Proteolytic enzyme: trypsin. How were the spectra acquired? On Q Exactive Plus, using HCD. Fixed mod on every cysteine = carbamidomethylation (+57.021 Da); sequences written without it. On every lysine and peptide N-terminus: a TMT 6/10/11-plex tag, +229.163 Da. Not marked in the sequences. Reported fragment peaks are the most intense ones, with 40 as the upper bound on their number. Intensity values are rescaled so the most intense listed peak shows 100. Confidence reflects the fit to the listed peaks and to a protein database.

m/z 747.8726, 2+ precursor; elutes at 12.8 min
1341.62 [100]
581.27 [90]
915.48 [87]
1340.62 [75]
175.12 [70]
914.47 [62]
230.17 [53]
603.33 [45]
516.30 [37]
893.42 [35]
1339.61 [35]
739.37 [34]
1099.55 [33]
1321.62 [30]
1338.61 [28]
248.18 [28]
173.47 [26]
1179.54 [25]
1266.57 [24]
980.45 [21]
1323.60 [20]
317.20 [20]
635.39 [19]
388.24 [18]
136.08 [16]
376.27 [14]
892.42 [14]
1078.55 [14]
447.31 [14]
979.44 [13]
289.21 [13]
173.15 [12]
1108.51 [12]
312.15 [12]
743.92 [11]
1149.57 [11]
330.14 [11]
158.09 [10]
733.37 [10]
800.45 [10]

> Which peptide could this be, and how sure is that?
1) SAQSPVDYAGDR - 99%

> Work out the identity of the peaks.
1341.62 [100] ?
581.27 [90] y5
915.48 [87] ?
1340.62 [75] ?
175.12 [70] y1
914.47 [62] b7
230.17 [53] cleaved tag
603.33 [45] b4
516.30 [37] b3
893.42 [35] ?
1339.61 [35] ?
739.37 [34] ?
1099.55 [33] ?
1321.62 [30] ?
1338.61 [28] ?
248.18 [28] ?
173.47 [26] ?
1179.54 [25] ?
1266.57 [24] ?
980.45 [21] ?
1323.60 [20] ?
317.20 [20] b1
635.39 [19] ?
388.24 [18] b2
136.08 [16] imm. Y
376.27 [14] ?
892.42 [14] y8
1078.55 [14] ?
447.31 [14] ?
979.44 [13] y9
289.21 [13] a1
173.15 [12] ?
1108.51 [12] ?
312.15 [12] int. PVD
743.92 [11] ?
1149.57 [11] ?
330.14 [11] y3-NH3
158.09 [10] y1-NH3
733.37 [10] ?
800.45 [10] ?